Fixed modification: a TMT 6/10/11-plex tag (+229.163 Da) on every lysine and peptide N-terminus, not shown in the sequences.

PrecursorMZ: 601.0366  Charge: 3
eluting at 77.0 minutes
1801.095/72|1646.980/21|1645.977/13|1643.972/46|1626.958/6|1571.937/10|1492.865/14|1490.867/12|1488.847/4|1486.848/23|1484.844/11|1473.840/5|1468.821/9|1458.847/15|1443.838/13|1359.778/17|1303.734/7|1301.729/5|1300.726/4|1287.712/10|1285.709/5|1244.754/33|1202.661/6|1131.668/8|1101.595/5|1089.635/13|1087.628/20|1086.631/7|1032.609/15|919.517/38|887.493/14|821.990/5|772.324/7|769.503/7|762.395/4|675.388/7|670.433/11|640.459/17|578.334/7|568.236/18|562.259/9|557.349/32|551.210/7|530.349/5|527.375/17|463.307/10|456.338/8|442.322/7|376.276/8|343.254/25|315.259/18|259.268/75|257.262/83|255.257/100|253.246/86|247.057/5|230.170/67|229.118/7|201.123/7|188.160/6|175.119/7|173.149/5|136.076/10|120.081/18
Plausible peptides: no confident match
Measured neutral mass: 1800.088 Da

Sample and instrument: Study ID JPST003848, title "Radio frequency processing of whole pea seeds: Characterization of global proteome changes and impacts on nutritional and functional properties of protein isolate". The sample originates from Lathyrus oleraceus subsp. oleraceus. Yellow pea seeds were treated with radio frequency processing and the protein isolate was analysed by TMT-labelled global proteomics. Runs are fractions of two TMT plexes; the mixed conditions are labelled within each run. Sample conditions: material: seed protein isolate. Digestion protease: trypsin. Note that the instrument was Q Exactive.